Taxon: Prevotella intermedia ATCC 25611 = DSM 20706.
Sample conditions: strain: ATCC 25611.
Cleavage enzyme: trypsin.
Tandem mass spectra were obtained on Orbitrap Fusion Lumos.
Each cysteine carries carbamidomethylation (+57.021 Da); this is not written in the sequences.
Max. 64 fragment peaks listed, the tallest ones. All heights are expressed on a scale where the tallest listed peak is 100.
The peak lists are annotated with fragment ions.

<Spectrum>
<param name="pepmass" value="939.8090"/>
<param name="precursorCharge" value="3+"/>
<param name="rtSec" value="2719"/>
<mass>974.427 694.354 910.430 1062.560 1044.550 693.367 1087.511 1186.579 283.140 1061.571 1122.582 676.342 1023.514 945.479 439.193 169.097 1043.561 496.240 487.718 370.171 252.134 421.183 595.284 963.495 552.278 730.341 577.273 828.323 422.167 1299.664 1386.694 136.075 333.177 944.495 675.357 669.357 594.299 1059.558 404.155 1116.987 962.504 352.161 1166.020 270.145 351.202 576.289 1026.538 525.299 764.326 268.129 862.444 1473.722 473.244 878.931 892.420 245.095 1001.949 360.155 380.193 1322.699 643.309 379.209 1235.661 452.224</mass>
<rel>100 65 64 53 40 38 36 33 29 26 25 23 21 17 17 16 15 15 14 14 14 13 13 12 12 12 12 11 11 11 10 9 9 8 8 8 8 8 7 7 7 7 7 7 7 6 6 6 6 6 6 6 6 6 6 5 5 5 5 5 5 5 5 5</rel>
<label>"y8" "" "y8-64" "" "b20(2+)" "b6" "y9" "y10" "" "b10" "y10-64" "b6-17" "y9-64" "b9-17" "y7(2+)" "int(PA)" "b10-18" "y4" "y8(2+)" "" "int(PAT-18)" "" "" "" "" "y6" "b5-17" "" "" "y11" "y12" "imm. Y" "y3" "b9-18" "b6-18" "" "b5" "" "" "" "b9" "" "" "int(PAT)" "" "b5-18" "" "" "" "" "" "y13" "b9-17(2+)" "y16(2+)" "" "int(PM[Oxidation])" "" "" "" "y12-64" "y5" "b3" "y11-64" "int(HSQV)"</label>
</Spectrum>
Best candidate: QLHSQVPATVPAN[Deamidated]SSIVLPM[Oxidation]SFYADK (85%) / QLHSQVPATVPANSSIVLPM[Oxidation]SFYADK via the M+1 peak (5%)
Elemental formula: C126H197N31O40S
Error: -0.1 ppm
Intensity explained: 67%
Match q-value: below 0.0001